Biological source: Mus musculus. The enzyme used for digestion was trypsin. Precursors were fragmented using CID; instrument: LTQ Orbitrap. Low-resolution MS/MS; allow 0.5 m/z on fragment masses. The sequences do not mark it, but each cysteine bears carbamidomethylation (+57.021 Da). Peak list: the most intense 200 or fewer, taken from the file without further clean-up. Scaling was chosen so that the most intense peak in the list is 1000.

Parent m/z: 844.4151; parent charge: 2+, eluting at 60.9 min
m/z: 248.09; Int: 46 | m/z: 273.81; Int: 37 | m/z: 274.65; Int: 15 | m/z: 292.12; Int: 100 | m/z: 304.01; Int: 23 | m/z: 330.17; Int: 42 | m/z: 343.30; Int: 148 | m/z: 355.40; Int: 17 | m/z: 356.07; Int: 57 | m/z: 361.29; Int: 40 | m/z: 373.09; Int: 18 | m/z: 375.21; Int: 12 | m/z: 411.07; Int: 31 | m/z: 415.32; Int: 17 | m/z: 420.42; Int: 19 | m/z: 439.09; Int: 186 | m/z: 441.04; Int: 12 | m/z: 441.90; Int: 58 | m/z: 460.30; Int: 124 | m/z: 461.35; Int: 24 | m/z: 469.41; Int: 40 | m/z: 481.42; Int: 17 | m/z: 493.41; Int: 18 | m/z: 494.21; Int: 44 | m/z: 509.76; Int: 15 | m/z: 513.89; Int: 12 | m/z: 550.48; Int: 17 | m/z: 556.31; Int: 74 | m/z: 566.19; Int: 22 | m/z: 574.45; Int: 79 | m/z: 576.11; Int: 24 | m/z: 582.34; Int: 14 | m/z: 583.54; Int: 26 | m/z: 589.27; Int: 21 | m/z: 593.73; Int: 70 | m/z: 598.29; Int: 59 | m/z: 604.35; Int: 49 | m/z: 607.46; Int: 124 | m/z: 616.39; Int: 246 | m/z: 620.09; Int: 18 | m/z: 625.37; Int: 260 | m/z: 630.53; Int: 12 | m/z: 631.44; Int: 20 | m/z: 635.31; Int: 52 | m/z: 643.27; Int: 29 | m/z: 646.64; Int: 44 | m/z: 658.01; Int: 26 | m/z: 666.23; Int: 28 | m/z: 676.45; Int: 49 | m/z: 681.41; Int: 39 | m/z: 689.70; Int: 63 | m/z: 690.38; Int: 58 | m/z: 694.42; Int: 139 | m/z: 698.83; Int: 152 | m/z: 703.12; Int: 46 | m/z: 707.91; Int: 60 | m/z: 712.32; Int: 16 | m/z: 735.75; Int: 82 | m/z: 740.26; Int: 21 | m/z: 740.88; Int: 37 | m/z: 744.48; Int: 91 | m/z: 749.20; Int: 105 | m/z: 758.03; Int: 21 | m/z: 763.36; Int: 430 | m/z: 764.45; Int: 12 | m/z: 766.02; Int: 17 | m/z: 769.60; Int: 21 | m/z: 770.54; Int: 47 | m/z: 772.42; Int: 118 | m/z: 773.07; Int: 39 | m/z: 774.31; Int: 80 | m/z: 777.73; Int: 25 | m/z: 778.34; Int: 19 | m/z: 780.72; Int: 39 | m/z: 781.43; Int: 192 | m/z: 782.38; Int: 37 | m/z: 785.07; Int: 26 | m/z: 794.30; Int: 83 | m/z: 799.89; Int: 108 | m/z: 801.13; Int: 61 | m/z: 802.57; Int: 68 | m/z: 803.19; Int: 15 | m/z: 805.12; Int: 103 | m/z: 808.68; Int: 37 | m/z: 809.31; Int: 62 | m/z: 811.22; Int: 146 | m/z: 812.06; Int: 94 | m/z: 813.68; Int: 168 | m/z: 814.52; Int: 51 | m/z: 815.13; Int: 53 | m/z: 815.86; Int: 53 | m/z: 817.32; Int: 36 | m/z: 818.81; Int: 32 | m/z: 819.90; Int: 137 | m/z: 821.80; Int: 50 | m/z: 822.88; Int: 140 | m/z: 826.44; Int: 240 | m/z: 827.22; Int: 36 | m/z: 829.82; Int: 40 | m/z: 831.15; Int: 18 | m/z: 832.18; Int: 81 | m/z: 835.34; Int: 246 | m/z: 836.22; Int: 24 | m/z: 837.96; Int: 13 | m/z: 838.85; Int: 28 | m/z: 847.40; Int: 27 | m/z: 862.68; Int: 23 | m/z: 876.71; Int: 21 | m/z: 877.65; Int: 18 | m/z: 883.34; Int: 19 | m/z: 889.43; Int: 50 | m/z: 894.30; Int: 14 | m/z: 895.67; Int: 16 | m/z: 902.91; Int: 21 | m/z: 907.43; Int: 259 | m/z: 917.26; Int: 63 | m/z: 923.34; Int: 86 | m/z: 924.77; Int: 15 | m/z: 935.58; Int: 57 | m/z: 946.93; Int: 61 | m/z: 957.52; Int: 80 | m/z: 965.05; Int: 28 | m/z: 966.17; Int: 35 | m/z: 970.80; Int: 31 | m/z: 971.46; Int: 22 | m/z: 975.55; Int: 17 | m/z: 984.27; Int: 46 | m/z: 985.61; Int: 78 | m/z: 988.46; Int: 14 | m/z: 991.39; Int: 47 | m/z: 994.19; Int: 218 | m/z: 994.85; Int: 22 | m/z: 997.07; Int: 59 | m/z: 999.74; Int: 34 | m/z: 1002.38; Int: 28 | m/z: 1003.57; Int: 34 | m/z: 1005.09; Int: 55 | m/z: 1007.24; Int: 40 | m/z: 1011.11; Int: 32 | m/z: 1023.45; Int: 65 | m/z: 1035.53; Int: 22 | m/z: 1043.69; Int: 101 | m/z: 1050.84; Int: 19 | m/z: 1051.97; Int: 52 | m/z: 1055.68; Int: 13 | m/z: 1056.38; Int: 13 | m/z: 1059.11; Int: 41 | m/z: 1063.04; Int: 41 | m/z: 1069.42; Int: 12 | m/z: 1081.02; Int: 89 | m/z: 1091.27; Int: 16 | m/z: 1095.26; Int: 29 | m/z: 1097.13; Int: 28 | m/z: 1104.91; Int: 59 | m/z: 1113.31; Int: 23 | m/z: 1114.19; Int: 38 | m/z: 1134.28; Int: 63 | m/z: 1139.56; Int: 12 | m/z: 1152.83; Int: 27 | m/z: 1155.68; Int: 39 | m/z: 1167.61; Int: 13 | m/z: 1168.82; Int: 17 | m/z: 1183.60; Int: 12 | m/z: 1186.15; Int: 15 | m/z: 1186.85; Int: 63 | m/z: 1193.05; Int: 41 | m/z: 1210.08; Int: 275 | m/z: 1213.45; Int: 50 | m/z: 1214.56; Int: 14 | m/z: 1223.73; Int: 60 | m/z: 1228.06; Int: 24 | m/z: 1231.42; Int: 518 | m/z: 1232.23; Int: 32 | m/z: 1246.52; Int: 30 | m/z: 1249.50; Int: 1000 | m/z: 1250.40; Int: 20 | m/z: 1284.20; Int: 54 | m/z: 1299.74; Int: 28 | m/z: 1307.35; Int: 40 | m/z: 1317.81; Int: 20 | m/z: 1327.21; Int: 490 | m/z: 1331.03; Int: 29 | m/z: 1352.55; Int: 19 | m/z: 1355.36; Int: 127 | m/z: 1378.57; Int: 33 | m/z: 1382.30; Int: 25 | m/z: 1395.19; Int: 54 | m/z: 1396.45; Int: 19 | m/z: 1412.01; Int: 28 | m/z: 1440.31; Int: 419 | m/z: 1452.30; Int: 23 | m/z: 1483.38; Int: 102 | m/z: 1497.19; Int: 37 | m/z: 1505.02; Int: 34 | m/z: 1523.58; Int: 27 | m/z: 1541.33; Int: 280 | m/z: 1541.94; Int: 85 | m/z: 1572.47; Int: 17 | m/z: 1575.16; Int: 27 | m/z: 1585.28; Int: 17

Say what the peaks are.
m/z 248.09: y2
m/z 361.29: y3
m/z 460.30: y4
m/z 607.46: y5
m/z 694.42: y6
m/z 781.43: y7
m/z 1023.45: y9
m/z 1249.50: y11
m/z 625.37: y11++
m/z 698.83: y12++
m/z 772.42: y13++
m/z 292.12: b2
m/z 439.09: b3
m/z 794.30: b6
m/z 907.43: b7
m/z 994.19: b8
m/z 1327.21: b11
m/z 1440.31: b12
m/z 589.27: y5-H2O
m/z 616.39: y11-H2O++
m/z 1378.57: y12-H2O
m/z 1523.58: b13-H2O
m/z 411.07: a3
m/z 763.36: y13-H2O++ or y7-H2O
m/z 835.34: prec-H2O++
m/z 461.35: y4 M+1
m/z 782.38: y7 M+1
m/z 1250.40: y11 M+1

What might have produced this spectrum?
* (carb)-TFFPEEISSM(ox)VLTK (confidence 90%)

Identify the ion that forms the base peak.
m/z: 1249.50 | Ion: y11 | Description: the last 11 residues (PEEISSMVLTK), charge 1+

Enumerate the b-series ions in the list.
b2, b3, b6, b7, b8, b11 and b12.

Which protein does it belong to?
Heat shock-related 70 kDa protein 2 (Hspa2, P17156), residues 114 to 127; the same sequence is also encoded elsewhere (other genes: 1).

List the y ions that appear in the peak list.
y2, y3, y4, y5, y6, y7, y9, y11, y12 and y13.